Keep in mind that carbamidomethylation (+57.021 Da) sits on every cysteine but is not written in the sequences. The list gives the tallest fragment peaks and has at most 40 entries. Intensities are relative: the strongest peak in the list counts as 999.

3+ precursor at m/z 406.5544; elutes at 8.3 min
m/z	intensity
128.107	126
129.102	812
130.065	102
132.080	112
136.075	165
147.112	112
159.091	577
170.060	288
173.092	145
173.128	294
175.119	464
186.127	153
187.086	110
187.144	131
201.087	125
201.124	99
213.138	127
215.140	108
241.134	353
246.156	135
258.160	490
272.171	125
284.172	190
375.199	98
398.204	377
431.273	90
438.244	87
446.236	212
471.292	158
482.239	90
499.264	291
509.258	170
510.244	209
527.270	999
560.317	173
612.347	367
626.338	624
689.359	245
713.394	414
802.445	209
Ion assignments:
175.119	y1
431.273	y3
560.317	y4
689.359	y5
802.445	y6
398.204	b4-H2O
Top candidate: SKAELEEQKR
Certainty: almost certain, 99%
Could also be: none
Modified residues: none
Molecular formula: C50H88N16O19
Theoretical neutral mass: 1216.6412 Da
Share of listed intensity explained: 15%
Cleavages seen: 5 of 9
Source protein: Cingulin (Cgn, P59242)
Organism: Mus musculus

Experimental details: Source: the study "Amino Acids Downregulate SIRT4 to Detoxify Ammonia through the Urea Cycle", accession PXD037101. The sample comes from Mus musculus. Experimental condition: material: liver; extract: carbamyl-lysine peptide immunoenrichment. Cleaved with trypsin. MS/MS on Orbitrap Fusion Lumos, fragmentation by HCD.